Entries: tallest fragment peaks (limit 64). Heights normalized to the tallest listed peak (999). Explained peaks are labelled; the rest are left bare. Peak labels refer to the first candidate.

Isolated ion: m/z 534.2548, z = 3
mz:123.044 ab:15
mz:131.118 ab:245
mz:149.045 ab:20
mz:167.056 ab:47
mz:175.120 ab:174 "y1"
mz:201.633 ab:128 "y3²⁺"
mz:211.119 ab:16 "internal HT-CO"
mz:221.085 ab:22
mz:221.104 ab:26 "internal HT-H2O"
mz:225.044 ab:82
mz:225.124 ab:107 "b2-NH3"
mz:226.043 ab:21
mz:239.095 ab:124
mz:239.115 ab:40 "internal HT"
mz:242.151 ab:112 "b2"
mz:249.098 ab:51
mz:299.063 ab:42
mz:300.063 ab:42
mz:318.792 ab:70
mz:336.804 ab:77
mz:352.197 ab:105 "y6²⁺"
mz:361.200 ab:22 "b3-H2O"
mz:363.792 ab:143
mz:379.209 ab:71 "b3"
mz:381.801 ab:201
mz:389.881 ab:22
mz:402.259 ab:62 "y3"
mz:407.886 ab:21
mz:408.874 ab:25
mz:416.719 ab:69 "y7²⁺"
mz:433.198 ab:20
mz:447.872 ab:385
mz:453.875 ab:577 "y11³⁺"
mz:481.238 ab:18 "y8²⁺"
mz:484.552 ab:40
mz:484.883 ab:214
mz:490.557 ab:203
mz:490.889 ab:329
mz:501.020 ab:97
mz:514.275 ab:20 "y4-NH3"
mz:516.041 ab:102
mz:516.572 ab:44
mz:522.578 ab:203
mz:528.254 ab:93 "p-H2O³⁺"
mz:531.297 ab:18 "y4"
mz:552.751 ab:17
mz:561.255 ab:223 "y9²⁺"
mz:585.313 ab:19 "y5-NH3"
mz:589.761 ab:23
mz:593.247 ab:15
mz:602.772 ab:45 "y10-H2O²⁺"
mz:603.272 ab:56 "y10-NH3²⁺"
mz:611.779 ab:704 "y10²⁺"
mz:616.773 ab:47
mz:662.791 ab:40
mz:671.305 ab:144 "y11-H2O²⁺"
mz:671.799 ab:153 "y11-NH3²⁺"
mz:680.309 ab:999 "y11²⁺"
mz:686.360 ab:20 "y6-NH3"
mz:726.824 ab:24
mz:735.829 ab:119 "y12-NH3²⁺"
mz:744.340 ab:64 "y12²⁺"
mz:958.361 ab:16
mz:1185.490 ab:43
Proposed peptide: LQHTC[Carbamidomethyl]EETAEARR
Estimated probability: 99%
Other possibilities: nothing close
Modifications: carbamidomethylation on C5
Calculated mass: 1599.7424 Da
Mass error: +0.1 ppm
Share of listed intensity explained: 57%
Backbone bonds with an ion: 10 of 12
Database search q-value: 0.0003

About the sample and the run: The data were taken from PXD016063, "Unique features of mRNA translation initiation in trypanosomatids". The study's record names Leishmania tarentolae and Trypanosoma cruzi strain CL Brener. Proteolysis: trypsin. The instrument used was Q Exactive.